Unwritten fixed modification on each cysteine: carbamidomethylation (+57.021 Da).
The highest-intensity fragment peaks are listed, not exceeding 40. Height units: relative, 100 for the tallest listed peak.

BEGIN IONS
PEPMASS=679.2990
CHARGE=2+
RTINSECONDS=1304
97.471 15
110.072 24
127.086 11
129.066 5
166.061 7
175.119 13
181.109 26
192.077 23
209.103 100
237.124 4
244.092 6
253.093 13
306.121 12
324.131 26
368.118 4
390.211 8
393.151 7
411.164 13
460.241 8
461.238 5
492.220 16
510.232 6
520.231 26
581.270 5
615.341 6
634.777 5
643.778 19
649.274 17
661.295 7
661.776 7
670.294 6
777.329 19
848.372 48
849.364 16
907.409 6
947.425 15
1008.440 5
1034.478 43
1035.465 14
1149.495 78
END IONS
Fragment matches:
immonium H: 110.072
y1: 175.119
a2: 181.109
b2: 209.103
internal-HD: 253.093
b3-H2O: 306.121
b3: 324.131
b4-H2O: 393.151
b4: 411.164
b5-H2O: 492.220
b5: 510.232
y4: 520.231
b6: 581.270
y11-H2O^2+: 634.777
y11^2+: 643.778
y5: 649.274
precursor-H2O^2+: 670.294
y6: 777.329
y7: 848.372
y9: 1034.478
y10: 1149.495
Top candidate: AHDSVAQEGQCR
Match probability: 0.99
Mods: only the fixed ones
Theoretical neutral mass: 1356.5841 Da
Precursor mass error: -0.5 ppm
Protein match: Ubiquitin carboxyl-terminal hydrolase isozyme L1 (Uchl1, Q9R0P9)
Position in protein: 142-153
Organism: Mus musculus
Precursor neutral mass: 1356.583 Da
Peptide ends: one end was not made by the enzyme
Order not fixed by the main ion series: G9-C11

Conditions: The specimen is from Mus musculus. The sample: genotype: wild type. Proteins were digested with trypsin. Fragment spectra were generated by HCD and measured on Q Exactive Plus.